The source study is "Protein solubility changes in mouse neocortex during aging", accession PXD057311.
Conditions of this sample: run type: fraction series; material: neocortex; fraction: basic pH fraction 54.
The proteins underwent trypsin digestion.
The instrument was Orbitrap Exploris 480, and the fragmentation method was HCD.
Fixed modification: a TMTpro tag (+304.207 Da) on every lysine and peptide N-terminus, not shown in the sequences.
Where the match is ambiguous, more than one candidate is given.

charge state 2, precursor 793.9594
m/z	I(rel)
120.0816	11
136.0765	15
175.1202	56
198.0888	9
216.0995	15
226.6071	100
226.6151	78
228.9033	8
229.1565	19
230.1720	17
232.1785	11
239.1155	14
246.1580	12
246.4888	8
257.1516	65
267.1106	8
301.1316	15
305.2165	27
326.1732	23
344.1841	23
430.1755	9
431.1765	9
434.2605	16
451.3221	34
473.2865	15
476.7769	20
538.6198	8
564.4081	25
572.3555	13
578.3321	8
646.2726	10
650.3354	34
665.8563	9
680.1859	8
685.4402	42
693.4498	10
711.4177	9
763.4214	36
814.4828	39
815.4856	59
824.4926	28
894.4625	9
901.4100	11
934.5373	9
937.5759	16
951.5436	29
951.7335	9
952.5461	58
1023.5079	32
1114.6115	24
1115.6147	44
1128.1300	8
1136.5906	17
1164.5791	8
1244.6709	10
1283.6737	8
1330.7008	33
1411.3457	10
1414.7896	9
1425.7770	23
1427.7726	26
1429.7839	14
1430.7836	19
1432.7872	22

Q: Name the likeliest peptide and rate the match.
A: {"ESEIMELK": "very high, 99%"}

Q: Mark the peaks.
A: [(305.2165, "whole tag"), (434.2605, "b1"), (451.3221, "y1"), (564.4081, "y2"), (650.3354, "b3"), (693.4498, "y3"), (763.4214, "b4"), (824.4926, "y4"), (894.4625, "b5"), (937.5759, "y5"), (1023.5079, "b6"), (1136.5906, "b7")]

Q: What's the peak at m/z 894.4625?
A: m/z 894.4625 corresponds to b5, i.e. the first 5 residues (ESEIM), charge 1+.